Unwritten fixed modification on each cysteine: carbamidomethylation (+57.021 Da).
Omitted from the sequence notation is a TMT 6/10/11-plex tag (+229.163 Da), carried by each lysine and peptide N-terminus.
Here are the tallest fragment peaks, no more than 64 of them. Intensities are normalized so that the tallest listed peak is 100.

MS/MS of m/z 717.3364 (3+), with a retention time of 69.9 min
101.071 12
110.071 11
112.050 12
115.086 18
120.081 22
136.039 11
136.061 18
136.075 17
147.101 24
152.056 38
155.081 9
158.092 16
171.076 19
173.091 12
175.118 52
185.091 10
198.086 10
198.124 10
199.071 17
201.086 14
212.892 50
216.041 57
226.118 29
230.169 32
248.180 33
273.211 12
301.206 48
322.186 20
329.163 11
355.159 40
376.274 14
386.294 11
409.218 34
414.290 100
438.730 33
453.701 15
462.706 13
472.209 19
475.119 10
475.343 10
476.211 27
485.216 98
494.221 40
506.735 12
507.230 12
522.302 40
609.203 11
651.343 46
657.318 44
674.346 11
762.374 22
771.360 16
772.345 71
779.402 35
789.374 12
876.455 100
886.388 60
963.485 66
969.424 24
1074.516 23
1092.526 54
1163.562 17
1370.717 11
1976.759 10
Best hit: ALY(+79.97)DNTAESPQELSFR
Confidence in the match: 0.99
PTMs: phosphorylation on Y3 | Chemical formula: C88[13C]4H142N22[15N]O34P | Monoisotopic mass: 2148.9932 Da | Intensity explained: 66% | Backbone bonds with an ion: 15 of 15 | From protein: Embryonal Fyn-associated substrate (EFS, O43281) | Organism: Homo sapiens | Residues whose order the peaks leave open: none
Interpreted peaks:
101.071 imm Q
120.081 imm F
136.075 imm Y
155.081 internal TA-H2O
158.092 y1-NH3
173.091 internal TA
175.118 y1
185.091 internal SP
198.124 internal PQ-CO
201.086 internal AE
216.041 imm Y(ph)
226.118 internal PQ
230.169 cleaved tag
273.211 a1
301.206 b1
322.186 y2
355.159 internal PQE
386.294 a2
409.218 y3
414.290 b2
438.730 y7^2+
522.302 y4
651.343 y5
657.318 b3
762.374 y6-NH3
772.345 b4
779.402 y6
876.455 y7
886.388 b5
963.485 y8
969.424 b6-H2O
1074.516 y9-H2O
1092.526 y9
1163.562 y10

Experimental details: Organism(s): Homo sapiens. The sample: strain: patient-derived xenograft line GBM12; material: glioblastoma xenograft tumour tissue; health: glioblastoma; method: TMT5plex labelling. Enzymatic digestion was performed using trypsin. Fragmentation was carried out by HCD.